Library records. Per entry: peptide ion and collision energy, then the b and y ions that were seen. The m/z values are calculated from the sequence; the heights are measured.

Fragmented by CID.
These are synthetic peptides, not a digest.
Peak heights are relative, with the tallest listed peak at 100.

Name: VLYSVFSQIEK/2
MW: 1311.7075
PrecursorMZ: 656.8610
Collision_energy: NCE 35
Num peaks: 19
213.160 8 b2
276.155 5 y2
376.223 8 b3
389.239 7 y3
463.255 6 b4
517.298 14 y4
550.785 37 y9++
562.324 22 b5
604.330 31 y5
607.327 5 y10++
709.392 11 b6
751.398 100 y6
796.424 4 b7
850.467 17 y7
924.483 6 b8
937.499 31 y8
1037.567 7 b9
1100.562 52 y9
1166.609 11 b10

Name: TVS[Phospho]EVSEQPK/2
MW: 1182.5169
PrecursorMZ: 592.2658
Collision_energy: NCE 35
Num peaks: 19
201.123 28 b2
244.166 58 y2
294.653 7 y5++
344.187 2 y6++
368.122 12 b3
372.224 29 y3
408.709 2 y7++
492.208 17 y8++
497.164 24 b4
501.267 39 y4
541.742 17 y9++
588.299 3 y5
683.265 12 b6
687.367 36 y6
812.307 9 b7
816.410 13 y7
940.366 22 b8
983.408 100 y8
1037.419 7 b9

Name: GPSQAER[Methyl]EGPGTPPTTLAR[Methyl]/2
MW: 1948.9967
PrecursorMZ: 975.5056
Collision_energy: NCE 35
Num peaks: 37
370.172 3 b4
373.256 2 y3
441.209 2 b5
464.267 1 y9++
474.303 5 y4
512.246 1 b10++
570.252 4 b6
575.351 2 y5
672.404 3 y6
688.334 2 b14++
690.883 80 y13++
740.369 14 b7
755.405 3 y14++
769.457 72 y7
789.381 3 b16++
790.923 6 y15++
845.923 12 b17++
854.952 12 y16++
869.411 49 b8
870.504 13 y8
881.442 10 b18++
898.469 28 y17++
926.433 23 b9
927.526 12 y9
946.995 5 y18++
1023.485 3 b10
1024.579 30 y10
1080.507 13 b11
1081.600 100 y11
1181.555 48 b12
1210.643 32 y12
1278.607 2 b13
1375.660 1 b14
1476.708 3 b15
1577.755 2 b16
1690.839 5 b17
1761.877 31 b18

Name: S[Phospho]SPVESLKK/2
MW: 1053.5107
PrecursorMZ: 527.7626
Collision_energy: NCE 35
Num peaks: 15
255.038 4 b2
275.208 4 y2
388.292 7 y3
400.747 100 y7++
444.263 84 y8++
451.159 2 b4
454.710 21 b8++
475.324 21 y4
580.201 2 b5
604.366 10 y5
667.233 1 b6
703.435 13 y6
780.318 3 b7
800.488 33 y7
908.412 7 b8

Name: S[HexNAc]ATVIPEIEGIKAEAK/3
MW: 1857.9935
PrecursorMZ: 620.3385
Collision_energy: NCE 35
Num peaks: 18
218.150 5 y2
358.719 7 y7++
362.156 3 b2
418.230 4 y4
463.203 9 b3
479.782 3 y9++
544.303 4 y10++
546.325 3 y5
562.272 3 b4
592.830 51 y11++
649.372 32 y12++
698.906 64 y13++
716.430 2 y7
749.430 100 y14++
756.911 3 b13++
821.433 8 b14++
845.473 2 y8
1184.652 8 y11

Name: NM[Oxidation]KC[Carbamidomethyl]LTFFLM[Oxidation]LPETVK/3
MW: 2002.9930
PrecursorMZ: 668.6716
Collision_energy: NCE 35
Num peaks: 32
246.181 2 y2
262.086 3 b2
347.229 4 y3
382.675 1 b6++
390.181 3 b3
417.225 8 y7++
456.209 8 b7++
473.768 21 y8++
476.271 4 y4
529.744 25 b8++
547.302 24 y9++
550.211 2 b4
573.324 100 y5
586.286 21 b9++
620.836 9 y10++
659.803 45 b10++
686.408 44 y6
716.345 25 b11++
764.343 10 b6
764.872 8 b12++
829.393 6 b13++
833.444 72 y7
871.965 8 y14++
879.917 8 b14++
911.411 18 b7
929.451 27 b15++
945.482 1 y15++
946.528 26 y8
1058.480 11 b8
1093.596 12 y9
1171.564 5 b9
1240.665 2 y10

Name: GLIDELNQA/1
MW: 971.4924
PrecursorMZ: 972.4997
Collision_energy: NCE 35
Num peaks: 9
332.156 4 y3
445.241 7 y4
528.266 21 b5
574.283 4 y5
641.350 22 b6
689.310 6 y6
755.393 21 b7
802.394 10 y7
883.452 100 b8

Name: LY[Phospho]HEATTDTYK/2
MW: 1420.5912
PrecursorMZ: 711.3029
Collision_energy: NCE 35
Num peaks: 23
310.176 10 y2
357.121 19 b2
411.224 50 y3
494.180 29 b3
506.195 3 b8++
526.251 12 y4
533.246 100 y9++
556.718 4 b9++
623.223 47 b4
627.298 24 y5
638.250 3 b10++
654.761 48 y10++
694.260 70 b5
728.346 38 y6
795.307 11 b6
799.383 74 y7
896.355 7 b7
928.426 68 y8
1011.382 63 b8
1065.485 63 y9
1112.430 9 b9
1275.493 13 b10
1308.514 2 y10

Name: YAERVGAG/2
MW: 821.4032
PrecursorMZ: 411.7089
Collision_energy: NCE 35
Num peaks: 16
147.076 4 y2
204.098 4 y3
235.108 44 b2
303.166 6 y4
310.164 2 b5++
330.177 2 y7++
338.674 4 b6++
364.150 5 b3
374.193 32 b7++
459.267 13 y5
520.251 9 b4
588.310 100 y6
619.320 14 b5
659.347 23 y7
676.341 8 b6
747.378 2 b7

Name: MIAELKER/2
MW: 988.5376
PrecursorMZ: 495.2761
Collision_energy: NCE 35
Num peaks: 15
175.119 5 y1
245.132 16 b2
273.174 3 y4++
304.162 7 y2
316.169 7 b3
373.214 56 y6++
429.756 19 y7++
432.257 15 y3
445.212 7 b4
545.341 25 y4
558.296 3 b5
674.383 21 y5
745.420 100 y6
815.433 5 b7
858.504 8 y7

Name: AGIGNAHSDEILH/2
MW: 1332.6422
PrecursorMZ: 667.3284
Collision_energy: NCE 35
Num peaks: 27
269.161 5 y2
299.171 6 b4
382.245 4 y3
413.214 2 b5
425.706 1 y7++
461.225 1 y8++
476.710 1 b10++
484.251 5 b6
511.287 5 y4
518.246 4 y9++
533.252 100 b11++
546.757 17 y10++
589.794 2 b12++
603.299 12 y11++
621.310 11 b7
626.314 2 y5
631.810 33 y12++
708.342 1 b8
713.346 10 y6
823.369 7 b9
850.405 17 y7
921.442 6 y8
952.412 6 b10
1035.485 2 y9
1065.496 12 b11
1092.507 5 y10
1178.580 44 b12

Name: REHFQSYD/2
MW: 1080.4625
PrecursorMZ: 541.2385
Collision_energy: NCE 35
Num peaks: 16
285.643 1 b4++
286.151 13 b2
297.108 19 y2
349.672 43 b5++
384.140 100 y3
393.188 60 b6++
423.210 40 b3
463.188 1 y7++
474.720 52 b7++
512.199 16 y4
570.278 34 b4
659.267 18 y5
698.337 82 b5
785.369 36 b6
796.326 9 y6
948.432 1 b7